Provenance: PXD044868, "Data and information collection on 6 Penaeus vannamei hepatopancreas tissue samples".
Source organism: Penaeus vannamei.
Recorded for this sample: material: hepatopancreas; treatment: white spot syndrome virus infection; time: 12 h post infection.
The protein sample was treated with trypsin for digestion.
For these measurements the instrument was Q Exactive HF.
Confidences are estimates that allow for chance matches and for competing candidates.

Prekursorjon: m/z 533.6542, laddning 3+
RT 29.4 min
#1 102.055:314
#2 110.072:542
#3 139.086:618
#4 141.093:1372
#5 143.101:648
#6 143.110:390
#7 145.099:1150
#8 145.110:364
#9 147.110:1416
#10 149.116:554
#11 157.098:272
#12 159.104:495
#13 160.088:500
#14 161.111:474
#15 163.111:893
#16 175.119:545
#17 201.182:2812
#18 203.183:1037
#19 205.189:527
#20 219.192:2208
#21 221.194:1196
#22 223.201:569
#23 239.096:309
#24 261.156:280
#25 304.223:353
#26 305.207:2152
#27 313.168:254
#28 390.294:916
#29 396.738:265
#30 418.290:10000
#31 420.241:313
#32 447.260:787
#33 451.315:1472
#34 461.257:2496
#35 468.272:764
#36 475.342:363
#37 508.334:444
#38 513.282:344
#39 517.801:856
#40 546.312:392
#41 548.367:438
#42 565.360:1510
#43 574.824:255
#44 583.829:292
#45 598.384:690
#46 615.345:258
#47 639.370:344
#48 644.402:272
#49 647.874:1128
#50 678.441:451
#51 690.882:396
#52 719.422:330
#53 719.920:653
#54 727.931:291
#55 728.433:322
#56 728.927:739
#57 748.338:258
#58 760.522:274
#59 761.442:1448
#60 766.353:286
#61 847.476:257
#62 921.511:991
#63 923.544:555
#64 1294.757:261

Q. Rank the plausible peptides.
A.
1) (itraq8)-RVTMELGGK(itraq8) - 0.98

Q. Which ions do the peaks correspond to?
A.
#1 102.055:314 immonium E
#2 110.072:542 ?
#3 139.086:618 ?
#4 141.093:1372 ?
#5 143.101:648 ?
#6 143.110:390 ?
#7 145.099:1150 ?
#8 145.110:364 ?
#9 147.110:1416 ?
#10 149.116:554 ?
#11 157.098:272 ?
#12 159.104:495 ?
#13 160.088:500 ?
#14 161.111:474 ?
#15 163.111:893 ?
#16 175.119:545 ?
#17 201.182:2812 ?
#18 203.183:1037 ?
#19 205.189:527 ?
#20 219.192:2208 ?
#21 221.194:1196 ?
#22 223.201:569 ?
#23 239.096:309 ?
#24 261.156:280 ?
#25 304.223:353 ?
#26 305.207:2152 ?
#27 313.168:254 ?
#28 390.294:916 ?
#29 396.738:265 b4^2
#30 418.290:10000 ?
#31 420.241:313 ?
#32 447.260:787 ?
#33 451.315:1472 y1
#34 461.257:2496 b5^2
#35 468.272:764 ?
#36 475.342:363 ?
#37 508.334:444 y2
#38 513.282:344 ?
#39 517.801:856 b6^2
#40 546.312:392 b7^2
#41 548.367:438 ?
#42 565.360:1510 y3
#43 574.824:255 b8^2
#44 583.829:292 ?
#45 598.384:690 ?
#46 615.345:258 ?
#47 639.370:344 ?
#48 644.402:272 b3-17
#49 647.874:1128 ?
#50 678.441:451 y4
#51 690.882:396 ?
#52 719.422:330 ?
#53 719.920:653 ?
#54 727.931:291 ?
#55 728.433:322 ?
#56 728.927:739 ?
#57 748.338:258 ?
#58 760.522:274 ?
#59 761.442:1448 ?
#60 766.353:286 ?
#61 847.476:257 ?
#62 921.511:991 b5
#63 923.544:555 ?
#64 1294.757:261 ?

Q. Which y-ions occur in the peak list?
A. y1, y2, y3 and y4.

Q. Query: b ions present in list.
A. b4, b5, b6, b7 and b8.